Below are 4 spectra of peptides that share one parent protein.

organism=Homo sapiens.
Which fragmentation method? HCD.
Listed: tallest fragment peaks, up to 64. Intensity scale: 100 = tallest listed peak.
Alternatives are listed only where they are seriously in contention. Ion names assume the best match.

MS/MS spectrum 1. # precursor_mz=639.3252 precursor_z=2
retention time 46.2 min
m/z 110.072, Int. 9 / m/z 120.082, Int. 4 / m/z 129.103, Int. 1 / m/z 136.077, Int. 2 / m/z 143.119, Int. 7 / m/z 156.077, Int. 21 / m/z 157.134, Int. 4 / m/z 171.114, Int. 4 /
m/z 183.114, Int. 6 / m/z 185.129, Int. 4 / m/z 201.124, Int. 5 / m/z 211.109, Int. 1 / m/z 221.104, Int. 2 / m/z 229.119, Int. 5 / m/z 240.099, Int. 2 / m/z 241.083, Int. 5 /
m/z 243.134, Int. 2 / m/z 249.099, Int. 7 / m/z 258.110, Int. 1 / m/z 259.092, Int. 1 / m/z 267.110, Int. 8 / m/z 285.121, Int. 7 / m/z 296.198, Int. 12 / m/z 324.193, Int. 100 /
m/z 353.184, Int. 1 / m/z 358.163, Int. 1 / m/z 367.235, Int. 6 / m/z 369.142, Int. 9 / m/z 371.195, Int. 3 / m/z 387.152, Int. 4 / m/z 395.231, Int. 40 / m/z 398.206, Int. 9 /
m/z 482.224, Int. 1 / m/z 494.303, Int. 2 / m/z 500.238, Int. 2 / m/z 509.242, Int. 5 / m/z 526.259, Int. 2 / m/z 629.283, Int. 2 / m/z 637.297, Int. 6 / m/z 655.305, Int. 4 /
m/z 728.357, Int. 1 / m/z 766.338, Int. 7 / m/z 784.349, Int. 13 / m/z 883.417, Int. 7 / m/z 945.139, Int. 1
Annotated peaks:
156.077: y1
285.121: y2
398.206: y3
526.259: y4
655.305: y5
784.349: y6
883.417: y7
211.109: b2
324.193: b3
395.231: b4
494.303: b5
267.110: y2-18
509.242: y4-17
637.297: y5-18
766.338: y6-18
183.114: a2
296.198: a3
367.235: a4
143.119: int AV-28
157.134: int LA-28
171.114: int AV
185.129: int LA
201.124: int VE-28
229.119: int VE
240.099: int EQ-18
241.083: int EE-18
243.134: int LE
258.110: int EQ
259.092: int EE
353.184: int EQL-18
358.163: int VEE
369.142: int EEQ-18
371.195: int EQL
387.152: int EEQ
500.238: int EEQL
110.072: imm. H
Matches: {"[Gln->pyro-Glu]-QVLAVEEQLEH": "high"}

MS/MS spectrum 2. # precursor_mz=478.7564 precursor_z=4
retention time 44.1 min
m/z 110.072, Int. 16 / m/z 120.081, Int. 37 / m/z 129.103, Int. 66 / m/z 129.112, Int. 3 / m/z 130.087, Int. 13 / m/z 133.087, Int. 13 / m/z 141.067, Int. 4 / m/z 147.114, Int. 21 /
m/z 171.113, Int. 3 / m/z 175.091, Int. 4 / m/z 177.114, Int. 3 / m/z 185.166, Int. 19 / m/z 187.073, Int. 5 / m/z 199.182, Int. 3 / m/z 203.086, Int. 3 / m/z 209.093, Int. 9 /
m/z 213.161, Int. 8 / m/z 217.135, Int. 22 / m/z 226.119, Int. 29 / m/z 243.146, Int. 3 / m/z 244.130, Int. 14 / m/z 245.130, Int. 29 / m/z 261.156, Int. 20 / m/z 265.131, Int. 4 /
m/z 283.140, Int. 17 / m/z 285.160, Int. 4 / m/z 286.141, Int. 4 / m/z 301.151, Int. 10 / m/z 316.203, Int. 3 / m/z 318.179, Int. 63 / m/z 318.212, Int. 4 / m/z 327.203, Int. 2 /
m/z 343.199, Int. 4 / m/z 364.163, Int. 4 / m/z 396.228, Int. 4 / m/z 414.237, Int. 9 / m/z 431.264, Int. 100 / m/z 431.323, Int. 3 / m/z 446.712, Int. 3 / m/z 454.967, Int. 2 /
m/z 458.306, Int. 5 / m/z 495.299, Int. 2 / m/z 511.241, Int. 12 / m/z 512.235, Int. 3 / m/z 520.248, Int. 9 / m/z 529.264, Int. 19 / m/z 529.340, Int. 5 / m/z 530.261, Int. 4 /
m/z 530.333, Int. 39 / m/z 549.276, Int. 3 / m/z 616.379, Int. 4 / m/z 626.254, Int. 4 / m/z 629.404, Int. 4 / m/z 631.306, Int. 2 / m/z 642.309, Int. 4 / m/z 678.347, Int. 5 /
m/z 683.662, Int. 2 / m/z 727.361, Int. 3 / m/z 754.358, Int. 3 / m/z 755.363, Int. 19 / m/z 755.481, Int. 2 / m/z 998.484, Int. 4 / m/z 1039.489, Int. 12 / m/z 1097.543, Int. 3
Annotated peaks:
147.114: y1
261.156: y2
318.179: y3
431.264: y4
530.333: y5
629.404: y6
187.073: b2
286.141: b3
414.237: b4
529.264: b5
755.363: b7
446.712: b8^2+
1039.489: b9
520.248: b9^2+
642.309: b11^2+
129.103: y1-18
130.087: y1-17
243.146: y2-18
244.130: y2-17
301.151: y3-17
396.228: b4-18
512.235: b5-17
511.241: b9-18^2+
727.361: a7
171.113: int LG
185.166: int VL-28
213.161: int VL
217.135: int FP-28
245.130: int FP
343.199: int DVK
364.163: int PEH
110.072: imm. H
120.081: imm. F
Matches: {"ADVKDPEHFPFVVLGNK": "high"}

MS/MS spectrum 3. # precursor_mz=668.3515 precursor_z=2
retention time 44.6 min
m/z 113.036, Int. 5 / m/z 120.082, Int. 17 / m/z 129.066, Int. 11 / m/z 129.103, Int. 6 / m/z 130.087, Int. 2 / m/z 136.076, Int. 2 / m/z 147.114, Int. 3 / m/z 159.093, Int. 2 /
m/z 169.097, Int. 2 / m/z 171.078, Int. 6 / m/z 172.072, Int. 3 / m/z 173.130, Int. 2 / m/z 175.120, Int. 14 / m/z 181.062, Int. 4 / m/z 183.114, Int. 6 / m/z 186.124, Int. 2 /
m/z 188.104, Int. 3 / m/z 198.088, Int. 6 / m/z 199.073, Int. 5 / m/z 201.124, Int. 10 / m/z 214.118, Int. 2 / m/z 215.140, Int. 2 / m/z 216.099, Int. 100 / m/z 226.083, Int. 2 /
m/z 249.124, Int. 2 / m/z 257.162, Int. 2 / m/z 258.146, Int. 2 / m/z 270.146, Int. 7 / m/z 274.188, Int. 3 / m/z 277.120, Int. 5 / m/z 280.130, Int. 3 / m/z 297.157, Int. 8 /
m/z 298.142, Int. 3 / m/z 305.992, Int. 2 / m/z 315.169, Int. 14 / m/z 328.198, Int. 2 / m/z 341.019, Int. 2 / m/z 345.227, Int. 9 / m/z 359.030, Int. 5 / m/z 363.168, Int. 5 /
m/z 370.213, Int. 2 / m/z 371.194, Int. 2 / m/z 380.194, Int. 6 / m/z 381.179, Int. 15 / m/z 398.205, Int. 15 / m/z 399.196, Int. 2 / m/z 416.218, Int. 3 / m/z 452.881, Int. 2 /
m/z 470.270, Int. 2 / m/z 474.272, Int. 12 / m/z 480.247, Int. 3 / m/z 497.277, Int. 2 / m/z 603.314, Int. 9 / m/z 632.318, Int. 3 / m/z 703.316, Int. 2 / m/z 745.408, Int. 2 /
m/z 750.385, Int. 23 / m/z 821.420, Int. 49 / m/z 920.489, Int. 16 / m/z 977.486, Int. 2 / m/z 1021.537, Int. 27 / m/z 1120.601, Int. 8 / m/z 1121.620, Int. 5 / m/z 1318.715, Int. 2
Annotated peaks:
175.120: y1
274.188: y2
345.227: y3
474.272: y4
603.314: y5
750.385: y6
821.420: y7
920.489: y8
1021.537: y9
1120.601: y10
216.099: b2
315.169: b3
416.218: b4
257.162: y2-17
328.198: y3-17
198.088: b2-18
199.073: b2-17
297.157: b3-18
298.142: b3-17
398.205: b4-18
497.277: b5-18
188.104: a2
173.130: int VT-28
183.114: int VT-18
186.124: int NV-28
201.124: int VT
214.118: int NV
249.124: int FE-28
277.120: int FE
120.082: imm. F
Matches: {"TNVTVAFEEAVR": "high"}

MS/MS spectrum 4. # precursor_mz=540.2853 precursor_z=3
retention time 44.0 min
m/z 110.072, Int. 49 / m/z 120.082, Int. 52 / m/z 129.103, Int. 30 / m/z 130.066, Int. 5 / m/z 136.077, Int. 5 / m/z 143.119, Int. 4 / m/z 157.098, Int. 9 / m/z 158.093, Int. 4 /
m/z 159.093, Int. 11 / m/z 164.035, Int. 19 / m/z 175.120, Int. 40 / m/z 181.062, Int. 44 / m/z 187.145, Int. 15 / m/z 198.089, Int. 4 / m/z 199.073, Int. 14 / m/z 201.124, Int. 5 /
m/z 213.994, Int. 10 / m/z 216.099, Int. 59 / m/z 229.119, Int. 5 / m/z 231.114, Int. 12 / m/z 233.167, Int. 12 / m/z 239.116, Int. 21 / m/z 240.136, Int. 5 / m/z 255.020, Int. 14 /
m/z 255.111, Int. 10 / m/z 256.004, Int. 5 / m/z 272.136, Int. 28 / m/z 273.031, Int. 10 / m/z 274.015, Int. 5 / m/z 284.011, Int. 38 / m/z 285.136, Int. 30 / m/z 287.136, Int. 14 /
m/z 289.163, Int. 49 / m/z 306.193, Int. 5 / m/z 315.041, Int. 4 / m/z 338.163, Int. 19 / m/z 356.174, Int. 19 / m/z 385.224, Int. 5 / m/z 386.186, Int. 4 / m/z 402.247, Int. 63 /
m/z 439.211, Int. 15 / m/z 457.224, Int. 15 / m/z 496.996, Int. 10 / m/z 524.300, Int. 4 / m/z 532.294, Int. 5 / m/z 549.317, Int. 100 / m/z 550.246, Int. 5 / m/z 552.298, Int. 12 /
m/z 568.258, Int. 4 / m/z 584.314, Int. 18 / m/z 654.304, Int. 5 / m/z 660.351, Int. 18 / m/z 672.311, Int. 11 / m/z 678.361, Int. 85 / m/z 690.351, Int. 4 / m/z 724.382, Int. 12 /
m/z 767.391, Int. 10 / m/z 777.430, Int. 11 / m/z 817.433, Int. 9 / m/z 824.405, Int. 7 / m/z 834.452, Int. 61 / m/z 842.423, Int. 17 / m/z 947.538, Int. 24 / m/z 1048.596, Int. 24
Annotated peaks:
175.120: y1
289.163: y2
402.247: y3
549.317: y4
678.361: y5
777.430: y6
834.452: y7
947.538: y8
216.099: b2
287.136: b3
672.311: b6
842.423: b8
158.093: y1-17
272.136: y2-17
385.224: y3-17
532.294: y4-17
660.351: y5-18
817.433: y7-17
584.314: y10-18^2+
198.089: b2-18
199.073: b2-17
654.304: b6-18
767.391: b7-18
824.405: b8-18
129.103: int GV-28
157.098: int GV
201.124: int VE-28
229.119: int VE
239.116: int HT
285.136: int FH
356.174: int AFH
386.186: int FHT
457.224: int AFHT
110.072: imm. H
120.082: imm. F
Matches: {"SQAFHTIGVEFLNR": "high"}

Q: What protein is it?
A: Ras-related protein Rab-9B (RAB9B, Q9NP90).

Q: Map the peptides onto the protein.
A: SQAFHTIGVEFLNR (34-47), ADVKDPEHFPFVVLGNK (109-125), TNVTVAFEEAVR (159-170), QVLAVEEQLEH (171-181).

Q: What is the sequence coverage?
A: 27% (54 of 201 residues).